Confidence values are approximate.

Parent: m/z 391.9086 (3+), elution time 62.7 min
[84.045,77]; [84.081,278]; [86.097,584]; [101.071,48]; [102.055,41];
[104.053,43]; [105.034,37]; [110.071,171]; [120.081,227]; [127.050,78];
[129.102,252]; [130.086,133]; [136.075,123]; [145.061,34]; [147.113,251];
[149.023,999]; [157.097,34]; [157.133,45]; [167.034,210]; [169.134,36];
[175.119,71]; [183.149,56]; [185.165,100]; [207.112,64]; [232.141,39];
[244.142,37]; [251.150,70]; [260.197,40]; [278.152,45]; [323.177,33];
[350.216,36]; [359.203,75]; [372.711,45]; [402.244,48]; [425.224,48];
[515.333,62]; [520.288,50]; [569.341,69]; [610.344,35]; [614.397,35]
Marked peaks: {"L/I immonium": 86.10, "K-NH3 immonium": 84.08, "y_1-H2O": 129.10, "y_1": 147.11, "H immonium": 110.07, "y_1-NH3": 130.09, "b_2": 251.15, "b_7 2+": 372.71, "y_2": 260.20, "b_4 2+": 244.14, "b_3": 350.22, "b_6 2+": 323.18}
Leading candidate: HLVHGTVVAIK
Reliability: 0.99
Mods: none; Chemical formula: C54H92N16O13; Residues whose order the peaks leave open: H1-L2, G5-T6, V8-A9

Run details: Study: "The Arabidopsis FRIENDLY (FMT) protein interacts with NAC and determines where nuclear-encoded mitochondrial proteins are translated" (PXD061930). Sample from Arabidopsis thaliana. The study asks which proteins are near the Arabidopsis FRIENDLY (FMT) protein during translation, using TurboID proximity labelling. Seedlings expressing Turbo-FMT or the Turbo-YFP control were labelled with biotin, with or without prior cycloheximide to block translation. Biotinylated proteins were purified and identified by LC-MS/MS. The sample: material: seedlings; time: 8 days growth, 6 h biotin labelling; medium: liquid medium; extract: streptavidin-purified biotinylated proteins, on-bead trypsin digest. Digestion of the proteins employed trypsin. The data come from Q Exactive Plus.